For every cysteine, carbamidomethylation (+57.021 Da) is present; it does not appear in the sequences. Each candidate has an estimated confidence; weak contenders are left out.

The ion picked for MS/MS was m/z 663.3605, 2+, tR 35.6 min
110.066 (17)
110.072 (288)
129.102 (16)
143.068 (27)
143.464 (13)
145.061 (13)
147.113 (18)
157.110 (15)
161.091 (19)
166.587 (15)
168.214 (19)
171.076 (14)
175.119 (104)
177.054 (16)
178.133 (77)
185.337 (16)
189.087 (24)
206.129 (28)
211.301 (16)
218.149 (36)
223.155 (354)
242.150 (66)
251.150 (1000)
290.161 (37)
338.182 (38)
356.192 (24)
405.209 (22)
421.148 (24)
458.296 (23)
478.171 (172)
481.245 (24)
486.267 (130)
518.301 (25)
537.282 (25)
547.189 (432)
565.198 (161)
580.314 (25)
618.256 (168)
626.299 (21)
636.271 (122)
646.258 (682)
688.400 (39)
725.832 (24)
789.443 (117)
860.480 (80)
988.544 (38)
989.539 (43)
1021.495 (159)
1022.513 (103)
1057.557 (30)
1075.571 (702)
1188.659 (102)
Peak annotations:
110.07,Imm-H
157.11,y1-18
175.12,y1
223.16,a2
251.15,b2
338.18,b3
405.21,y3
486.27,y9-17(2+)
518.30,y4
537.28,b5
688.40,y6
789.44,y7
860.48,y8
988.54,y9
1057.56,y10-18
1075.57,y10
1188.66,y11
Potential peptides:
* HLSQATGILTER [99%]
Elemental formula: C56H96N18O19
Monoisotopic mass: 1324.7099 Da
Mass error: -2.6 ppm
Explained intensity: 54%
Backbone bonds with an ion: 9 of 11
Taxon: Homo sapiens
Stretches of unproven order: G7-I8, T10-E11

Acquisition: The sample was sourced from Homo sapiens. Acquired with HCD fragmentation.